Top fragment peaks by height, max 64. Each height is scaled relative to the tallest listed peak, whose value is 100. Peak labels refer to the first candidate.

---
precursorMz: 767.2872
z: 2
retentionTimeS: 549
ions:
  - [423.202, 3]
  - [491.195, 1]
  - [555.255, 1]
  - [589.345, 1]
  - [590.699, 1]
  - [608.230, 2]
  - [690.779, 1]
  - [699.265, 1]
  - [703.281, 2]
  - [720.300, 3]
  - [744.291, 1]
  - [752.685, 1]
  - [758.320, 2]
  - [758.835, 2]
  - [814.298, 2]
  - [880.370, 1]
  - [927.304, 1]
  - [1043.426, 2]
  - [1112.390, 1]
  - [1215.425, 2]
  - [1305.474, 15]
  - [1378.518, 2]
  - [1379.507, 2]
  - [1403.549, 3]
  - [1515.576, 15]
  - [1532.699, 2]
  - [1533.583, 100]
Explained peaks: 491.20 (y4); 814.30 (y6 +C(+57.02)Y); 1305.47 (y9 +H(+57.02)C(+57.02)H); 423.20 (b3 +EVH(+57.02)); 720.30 (b5 +C(+57.02)H); 608.23 (b9^2); 1378.52 (b10 +Y); 1533.58 (prec)
Proposed peptide: EVH(+57.02)C(+57.02)HC(+57.02)YGDYH
Match confidence: likely, 80%
Alternatives: EVHC(+57.02)H(+57.02)C(+57.02)YGDYH, unlikely, 5%
Same sequence; the site is what is uncertain.
Measured neutral mass: 1532.560 Da

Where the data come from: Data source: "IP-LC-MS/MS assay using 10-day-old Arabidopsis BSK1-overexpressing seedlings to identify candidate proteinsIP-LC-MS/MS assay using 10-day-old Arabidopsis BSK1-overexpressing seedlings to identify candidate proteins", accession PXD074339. The sample derives from Arabidopsis thaliana. Recorded for this sample: material: seedlings; time: 10 days; extract: anti-GFP immunoprecipitation. Digestion: trypsin. The instrument in this experiment was timsTOF Pro; ions were fragmented by CID.